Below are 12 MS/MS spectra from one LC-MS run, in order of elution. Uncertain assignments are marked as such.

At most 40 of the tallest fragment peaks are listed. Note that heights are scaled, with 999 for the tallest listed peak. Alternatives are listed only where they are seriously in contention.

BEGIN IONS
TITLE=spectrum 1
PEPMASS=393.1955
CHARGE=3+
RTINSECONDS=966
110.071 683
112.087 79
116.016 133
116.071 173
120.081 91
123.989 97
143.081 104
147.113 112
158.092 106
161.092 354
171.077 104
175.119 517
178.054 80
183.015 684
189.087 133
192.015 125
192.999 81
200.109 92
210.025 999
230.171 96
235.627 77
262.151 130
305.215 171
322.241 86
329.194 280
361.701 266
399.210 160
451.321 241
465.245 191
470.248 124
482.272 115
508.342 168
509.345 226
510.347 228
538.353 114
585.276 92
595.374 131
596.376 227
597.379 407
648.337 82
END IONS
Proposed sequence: [TMTpro]-C[Carbamidomethyl]QDAHSR (0.99)
Assignments: 110.071 immonium H, 175.119 y1+, 465.245 b1+, 305.215 intact tag, 399.210 y3+, 262.151 y2+, 470.248 y4+, 158.092 y1-NH3+, 585.276 y5+, 200.109 y3++, 112.087 immonium R-NH3, 235.627 y4++

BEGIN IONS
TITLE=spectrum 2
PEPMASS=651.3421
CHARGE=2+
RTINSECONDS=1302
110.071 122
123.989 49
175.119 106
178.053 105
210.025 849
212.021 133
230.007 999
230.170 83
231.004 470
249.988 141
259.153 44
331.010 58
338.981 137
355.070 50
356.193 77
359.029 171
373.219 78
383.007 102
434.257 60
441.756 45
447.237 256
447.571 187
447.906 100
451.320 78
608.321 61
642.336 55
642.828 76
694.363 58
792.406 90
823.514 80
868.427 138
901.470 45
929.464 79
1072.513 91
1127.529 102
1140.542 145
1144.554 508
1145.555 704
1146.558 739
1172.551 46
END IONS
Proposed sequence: [TMTpro]-ESSPSHPTR (0.90)
Assignments: 868.427 y8+, 110.071 immonium H, 175.119 y1+, 792.406 b5+, 929.464 b6+, 373.219 y3+, 356.193 y3-NH3+, 642.828 precursor-NH3++, 608.321 b3+, 434.257 b1+, 694.363 y6+, 642.336 precursor-H2O++, 901.470 a6+

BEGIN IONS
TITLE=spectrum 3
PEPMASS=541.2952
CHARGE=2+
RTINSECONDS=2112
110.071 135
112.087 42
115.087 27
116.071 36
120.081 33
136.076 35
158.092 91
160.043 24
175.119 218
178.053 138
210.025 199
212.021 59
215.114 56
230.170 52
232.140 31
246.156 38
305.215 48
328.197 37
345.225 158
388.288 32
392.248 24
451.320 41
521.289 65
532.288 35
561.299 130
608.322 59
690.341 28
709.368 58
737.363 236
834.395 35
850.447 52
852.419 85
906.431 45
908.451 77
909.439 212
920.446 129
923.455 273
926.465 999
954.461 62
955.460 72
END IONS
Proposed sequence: [TMTpro]-SESELGR (0.99)
Assignments: 737.363 b4+, 175.119 y1+, 345.225 y3+, 561.299 y5+, 158.092 y1-NH3+, 521.289 b2+, 608.322 b3+, 709.368 a4+, 215.114 y2-NH3+, 850.447 b5+, 305.215 intact tag, 112.087 immonium R-NH3, 328.197 y3-NH3+, 532.288 precursor-H2O++, 232.140 y2+, 690.341 y6+, 392.248 b1+

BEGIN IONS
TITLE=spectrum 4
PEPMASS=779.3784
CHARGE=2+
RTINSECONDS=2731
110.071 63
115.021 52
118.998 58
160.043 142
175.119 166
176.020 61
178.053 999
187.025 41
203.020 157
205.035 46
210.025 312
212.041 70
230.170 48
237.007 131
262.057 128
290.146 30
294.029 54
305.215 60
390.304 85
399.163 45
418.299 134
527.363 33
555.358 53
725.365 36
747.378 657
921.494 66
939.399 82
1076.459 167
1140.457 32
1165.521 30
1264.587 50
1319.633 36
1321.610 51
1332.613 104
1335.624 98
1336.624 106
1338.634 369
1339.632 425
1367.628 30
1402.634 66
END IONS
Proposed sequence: [TMTpro]-IHSC[Carbamidomethyl]FAM[Oxidation]TDR (0.90)
Assignments: 747.378 precursor-CH4SO++, 1076.459 y9-CH4SO+, 175.119 y1+, 418.299 b1+, 390.304 a1+, 939.399 y8-CH4SO+, 110.071 immonium H, 305.215 intact tag, 555.358 b2+, 1319.633 b9-CH4SO+, 527.363 a2+, 1140.457 y9+, 290.146 y2+

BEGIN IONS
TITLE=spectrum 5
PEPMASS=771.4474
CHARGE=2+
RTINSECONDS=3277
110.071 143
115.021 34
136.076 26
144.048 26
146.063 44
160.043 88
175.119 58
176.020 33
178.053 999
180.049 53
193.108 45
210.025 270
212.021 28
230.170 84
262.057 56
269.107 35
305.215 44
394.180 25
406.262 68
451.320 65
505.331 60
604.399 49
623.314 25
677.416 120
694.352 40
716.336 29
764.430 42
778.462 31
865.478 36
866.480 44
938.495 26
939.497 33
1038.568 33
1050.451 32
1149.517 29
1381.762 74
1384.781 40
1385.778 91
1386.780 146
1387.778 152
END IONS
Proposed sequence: [TMTpro]-TVVC[Carbamidomethyl]TPEK[TMTpro] (0.90)
Assignments: 677.416 y3+, 406.262 b1+, 451.320 y1+, 505.331 b2+, 604.399 b3+, 305.215 intact tag, 764.430 b4+, 865.478 b5+, 778.462 y4+, 938.495 y5+

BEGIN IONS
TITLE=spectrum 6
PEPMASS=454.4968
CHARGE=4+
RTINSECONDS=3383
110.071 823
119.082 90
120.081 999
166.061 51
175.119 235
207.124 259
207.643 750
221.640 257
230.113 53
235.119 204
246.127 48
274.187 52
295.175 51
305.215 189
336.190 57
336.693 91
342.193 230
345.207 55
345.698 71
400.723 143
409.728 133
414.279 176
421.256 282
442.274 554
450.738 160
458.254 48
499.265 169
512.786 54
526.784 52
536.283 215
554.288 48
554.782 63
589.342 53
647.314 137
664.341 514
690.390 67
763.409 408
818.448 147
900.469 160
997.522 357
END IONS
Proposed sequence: [TMTpro]-HFTQPHVQDFVR (0.99)
Assignments: 120.081 immonium F, 110.071 immonium H, 442.274 b1+, 664.341 y5+, 763.409 y6+, 997.522 y8+, 421.256 y3+, 207.124 internal PH-CO, 221.640 b1++, 175.119 y1+, 536.283 y4+, 235.119 internal PH, 305.215 intact tag, 414.279 a1+, 499.265 y8++, 900.469 y7+, 450.738 y7++, 818.448 b4+, 400.723 b4-H2O++, 647.314 y5-NH3+, 409.728 b4++, 336.693 b3-H2O++, 345.698 b3++, 690.390 b3+, 554.782 y9-NH3++, 230.113 internal TQ, 589.342 b2+, 274.187 y2+, 526.784 b6++, 295.175 b2++, 458.254 b5++, 554.288 y9-H2O++

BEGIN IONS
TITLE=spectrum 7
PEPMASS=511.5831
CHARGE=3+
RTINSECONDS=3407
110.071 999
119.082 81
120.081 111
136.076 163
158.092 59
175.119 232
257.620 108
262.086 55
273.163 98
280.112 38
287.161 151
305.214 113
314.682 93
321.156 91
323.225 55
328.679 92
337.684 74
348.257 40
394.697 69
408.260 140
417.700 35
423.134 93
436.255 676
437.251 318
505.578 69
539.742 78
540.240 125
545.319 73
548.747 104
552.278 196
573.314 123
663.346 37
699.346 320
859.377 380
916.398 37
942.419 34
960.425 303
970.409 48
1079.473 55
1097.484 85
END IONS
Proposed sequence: [TMTpro]-MHTC[Carbamidomethyl]FDVYR (0.99)
Assignments: 110.071 immonium H, 436.255 b1+, 859.377 y6+, 699.346 y5+, 437.251 y3+, 960.425 y7+, 175.119 y1+, 552.278 y4+, 136.076 immonium Y, 287.161 b2++, 408.260 a1+, 540.240 y8-H2O++, 573.314 b2+, 305.214 intact tag, 120.081 immonium F, 548.747 b6++, 423.134 internal C[Carbamidomethyl]FD, 328.679 b3-H2O++, 321.156 y2-NH3+, 1097.484 y8+, 539.742 b6-H2O++, 337.684 b3++, 545.319 a2+, 505.578 precursor-H2O+++, 158.092 y1-NH3+, 262.086 internal TC[Carbamidomethyl], 1079.473 y8-H2O+, 417.700 b4++, 942.419 y7-H2O+

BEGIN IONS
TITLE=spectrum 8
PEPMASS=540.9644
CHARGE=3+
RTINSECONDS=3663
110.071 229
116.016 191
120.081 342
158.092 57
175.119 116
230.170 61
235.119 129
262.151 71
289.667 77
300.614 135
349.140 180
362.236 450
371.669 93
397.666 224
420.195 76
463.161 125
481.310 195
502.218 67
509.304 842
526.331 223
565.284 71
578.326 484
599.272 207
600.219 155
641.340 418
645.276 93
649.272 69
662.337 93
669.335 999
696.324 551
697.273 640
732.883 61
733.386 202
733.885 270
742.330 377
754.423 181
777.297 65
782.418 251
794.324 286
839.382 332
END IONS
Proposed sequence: [TMTpro]-ALRDLVAEC[Carbamidomethyl]GGR (0.60)
Assignments: 175.119 y1+, 649.272 y6+, 158.092 y1-NH3+

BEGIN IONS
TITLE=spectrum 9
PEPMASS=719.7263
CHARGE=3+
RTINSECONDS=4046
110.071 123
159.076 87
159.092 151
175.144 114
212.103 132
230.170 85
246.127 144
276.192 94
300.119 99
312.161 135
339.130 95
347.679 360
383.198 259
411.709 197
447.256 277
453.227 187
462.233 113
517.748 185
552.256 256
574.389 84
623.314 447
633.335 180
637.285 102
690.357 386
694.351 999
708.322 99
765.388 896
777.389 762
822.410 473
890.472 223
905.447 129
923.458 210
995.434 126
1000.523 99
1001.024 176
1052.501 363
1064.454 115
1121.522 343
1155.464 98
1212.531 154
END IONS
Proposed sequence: [TMTpro]-EIVESC[Carbamidomethyl]DLK[TMTpro]NWR (0.60); else [TMTpro]-M[Oxidation]SHAATSALC[Carbamidomethyl]RSIK[TMTpro] (0.10)
The evidence is split between these peptides.
Assignments under the best match: 890.472 b10-NH3++, 159.092 immonium W

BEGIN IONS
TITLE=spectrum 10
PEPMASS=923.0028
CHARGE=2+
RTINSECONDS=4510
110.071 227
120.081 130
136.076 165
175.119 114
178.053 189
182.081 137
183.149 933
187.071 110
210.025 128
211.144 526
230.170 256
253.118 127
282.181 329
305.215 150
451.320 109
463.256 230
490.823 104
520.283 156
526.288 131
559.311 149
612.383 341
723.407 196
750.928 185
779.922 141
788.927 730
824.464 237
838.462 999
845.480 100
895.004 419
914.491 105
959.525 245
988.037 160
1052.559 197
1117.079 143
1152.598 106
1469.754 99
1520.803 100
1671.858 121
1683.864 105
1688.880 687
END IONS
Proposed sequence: [TMTpro]-ANQNLIC[Carbamidomethyl]DNLLPR (0.90)
Assignments: 612.383 y5+, 305.215 intact tag, 175.119 y1+, 914.491 precursor-NH3++, 845.480 b5+, 1469.754 y12+

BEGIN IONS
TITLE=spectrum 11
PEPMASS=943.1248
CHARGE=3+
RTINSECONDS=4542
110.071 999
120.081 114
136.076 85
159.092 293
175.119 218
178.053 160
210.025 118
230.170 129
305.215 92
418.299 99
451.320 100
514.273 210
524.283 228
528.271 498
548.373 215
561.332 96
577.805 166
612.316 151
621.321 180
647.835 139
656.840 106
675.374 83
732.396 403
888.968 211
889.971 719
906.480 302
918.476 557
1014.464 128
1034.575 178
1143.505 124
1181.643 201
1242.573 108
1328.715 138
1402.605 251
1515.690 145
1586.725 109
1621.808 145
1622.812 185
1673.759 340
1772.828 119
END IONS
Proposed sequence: [TMTpro]-AGQNGWHVSAIC[Carbamidomethyl]VENFNDVSYR (0.99)
Assignments: 110.071 immonium H, 918.476 b6+, 528.271 b7++, 732.396 b5+, 1673.759 y14+, 159.092 immonium W, 1402.605 y11+, 524.283 y4+, 175.119 y1+, 621.321 b9++, 577.805 b8++, 612.316 b9-H2O++, 1515.690 y12+, 647.835 b10-H2O++, 1014.464 y8+, 1143.505 y9+, 1772.828 y15+, 120.081 immonium F, 1586.725 y13+, 1242.573 y10+, 656.840 b10++, 561.332 b3+, 305.215 intact tag, 136.076 immonium Y, 675.374 b4+

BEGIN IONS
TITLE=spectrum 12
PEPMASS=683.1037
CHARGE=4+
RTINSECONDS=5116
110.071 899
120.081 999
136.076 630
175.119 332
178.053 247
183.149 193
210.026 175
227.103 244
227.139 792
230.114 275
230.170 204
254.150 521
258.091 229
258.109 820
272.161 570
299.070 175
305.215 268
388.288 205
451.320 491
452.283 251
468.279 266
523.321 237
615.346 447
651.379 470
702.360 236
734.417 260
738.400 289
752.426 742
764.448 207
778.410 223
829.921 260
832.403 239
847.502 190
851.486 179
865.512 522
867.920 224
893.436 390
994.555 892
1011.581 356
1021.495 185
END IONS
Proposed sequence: [TMTpro]-LSFTDHPTAEMEAISLAALHDR (0.60)
Assignments: 120.081 immonium F, 110.071 immonium H, 272.161 internal AIS, 254.150 internal AIS-H2O, 175.119 y1+, 305.215 intact tag, 832.403 b12++, 702.360 b10++, 867.920 b13++, 778.410 y7-NH3+

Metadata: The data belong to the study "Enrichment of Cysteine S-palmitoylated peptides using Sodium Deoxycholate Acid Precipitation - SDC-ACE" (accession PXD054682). The study covers Acyrthosiphon pisum and Mus musculus. The sample was digested using trypsin. Fragment ions were generated by HCD.